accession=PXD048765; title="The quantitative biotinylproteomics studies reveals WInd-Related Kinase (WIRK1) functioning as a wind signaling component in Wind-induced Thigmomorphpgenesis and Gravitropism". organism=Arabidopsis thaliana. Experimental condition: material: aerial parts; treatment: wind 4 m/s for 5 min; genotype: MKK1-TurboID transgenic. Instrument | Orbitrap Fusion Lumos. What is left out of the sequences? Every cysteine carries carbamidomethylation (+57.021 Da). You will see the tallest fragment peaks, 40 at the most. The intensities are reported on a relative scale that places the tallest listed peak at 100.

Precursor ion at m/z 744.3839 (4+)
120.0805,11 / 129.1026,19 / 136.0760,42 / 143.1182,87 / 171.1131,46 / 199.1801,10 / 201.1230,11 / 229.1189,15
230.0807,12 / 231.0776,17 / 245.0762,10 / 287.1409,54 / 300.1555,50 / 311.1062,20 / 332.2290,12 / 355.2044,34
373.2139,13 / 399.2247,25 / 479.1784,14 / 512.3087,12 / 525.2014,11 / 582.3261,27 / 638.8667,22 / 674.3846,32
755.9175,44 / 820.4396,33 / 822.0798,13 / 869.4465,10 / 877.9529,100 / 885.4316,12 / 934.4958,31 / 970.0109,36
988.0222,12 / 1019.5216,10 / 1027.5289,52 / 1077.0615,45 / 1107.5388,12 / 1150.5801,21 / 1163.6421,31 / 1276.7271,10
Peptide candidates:
- GIEVLYM(ox)VDAIDEYAIGQLKEFEGKK (firm)
Modifications: oxidation on M7 | Elemental formula: C135H212N30O43S | Precursor error: +0.7 ppm | Cleavages seen: 16 of 25 | Measured neutral mass: 2973.506 Da
Marked peaks:
mz,ion
120.0805,imm(F)
129.1026,y1-H2O
136.0760,imm(Y)
143.1182,a2
171.1131,b2
201.1230,internal-EV-CO
229.1189,internal-EV
245.0762,internal-DE
300.1555,b3
311.1062,internal-YM(ox)
332.2290,y3
399.2247,b4
479.1784,internal-DEYA
512.3087,b5
525.2014,internal-YM(ox)VD
582.3261,y10++
638.8667,y11++
674.3846,y12++
755.9175,y13++
820.4396,y14++
869.4465,y15-NH3++
877.9529,y15++
934.4958,y16++
970.0109,y17++
1027.5289,y18++
1077.0615,y19++
1107.5388,b10
1150.5801,y20++
1163.6421,y10
1276.7271,y11